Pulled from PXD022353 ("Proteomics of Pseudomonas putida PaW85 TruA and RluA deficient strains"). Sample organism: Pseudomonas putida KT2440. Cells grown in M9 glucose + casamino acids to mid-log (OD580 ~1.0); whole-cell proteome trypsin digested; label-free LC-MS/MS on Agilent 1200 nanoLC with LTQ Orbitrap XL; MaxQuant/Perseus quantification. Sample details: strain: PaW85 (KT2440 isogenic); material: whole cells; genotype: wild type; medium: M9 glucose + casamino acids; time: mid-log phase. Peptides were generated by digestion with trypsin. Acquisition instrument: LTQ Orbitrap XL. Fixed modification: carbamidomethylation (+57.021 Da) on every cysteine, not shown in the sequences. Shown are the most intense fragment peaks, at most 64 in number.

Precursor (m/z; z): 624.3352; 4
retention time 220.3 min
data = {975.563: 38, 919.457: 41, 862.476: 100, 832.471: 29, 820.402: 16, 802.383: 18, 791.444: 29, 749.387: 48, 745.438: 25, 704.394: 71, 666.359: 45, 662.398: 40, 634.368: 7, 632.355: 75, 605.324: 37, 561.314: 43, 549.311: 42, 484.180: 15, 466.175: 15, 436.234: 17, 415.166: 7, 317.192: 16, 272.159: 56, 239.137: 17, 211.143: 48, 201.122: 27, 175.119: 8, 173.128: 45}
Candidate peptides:
1. RYNLEGSVVASAQGSALELINFR, strong
Theoretical neutral mass: 2493.2976 Da; Precursor mass error: +5.6 ppm; Cleavages seen: 8 of 22; Protein match: Isoleucine--tRNA ligase (ileS, Q88Q92); Position in protein: 281-303; Residues the ladder does not order: R1-S7, V9-S15, A16-L17, N21-F22
Marked peaks: 175.119 -> y1; 436.234 -> y3; 549.311 -> y4; 662.398 -> y5; 791.444 -> y6; 975.563 -> y8; 820.402 -> b7; 919.457 -> b8; 802.383 -> b7-H2O; 272.159 -> internal-SAL